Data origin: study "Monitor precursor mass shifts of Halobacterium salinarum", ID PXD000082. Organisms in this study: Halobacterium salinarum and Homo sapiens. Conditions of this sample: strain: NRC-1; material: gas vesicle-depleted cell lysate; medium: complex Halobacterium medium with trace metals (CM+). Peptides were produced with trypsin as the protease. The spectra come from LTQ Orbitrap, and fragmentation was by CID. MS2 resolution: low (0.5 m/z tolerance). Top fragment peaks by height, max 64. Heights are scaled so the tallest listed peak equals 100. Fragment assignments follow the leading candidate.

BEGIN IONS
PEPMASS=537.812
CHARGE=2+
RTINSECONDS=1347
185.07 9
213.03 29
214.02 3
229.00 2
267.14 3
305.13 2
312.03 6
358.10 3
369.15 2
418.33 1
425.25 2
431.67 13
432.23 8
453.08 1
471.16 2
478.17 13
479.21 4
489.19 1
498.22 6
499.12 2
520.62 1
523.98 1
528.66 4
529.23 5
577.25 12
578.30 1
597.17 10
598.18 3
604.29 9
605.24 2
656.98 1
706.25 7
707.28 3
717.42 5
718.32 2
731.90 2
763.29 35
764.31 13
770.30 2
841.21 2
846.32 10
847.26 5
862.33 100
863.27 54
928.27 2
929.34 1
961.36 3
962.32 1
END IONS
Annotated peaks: 185.07 (a2); 213.03 (b2); 312.03 (b3); 369.15 (b4); 431.67 (y8^2); 478.17 (y4); 479.21 (y4 isotope); 498.22 (b5); 499.12 (b5 isotope); 528.66 (p-H2O^2); 577.25 (y5); 578.30 (y5 isotope); 597.17 (b6); 598.18 (b6 isotope); 706.25 (y6); 707.28 (y6 isotope); 763.29 (y7); 764.31 (y7 isotope); 862.33 (y8); 863.27 (y8 isotope); 961.36 (y9); 962.32 (y9 isotope)
Assignment: IVVGEVPAYK - 0.99
Bonds covered: 6 of 9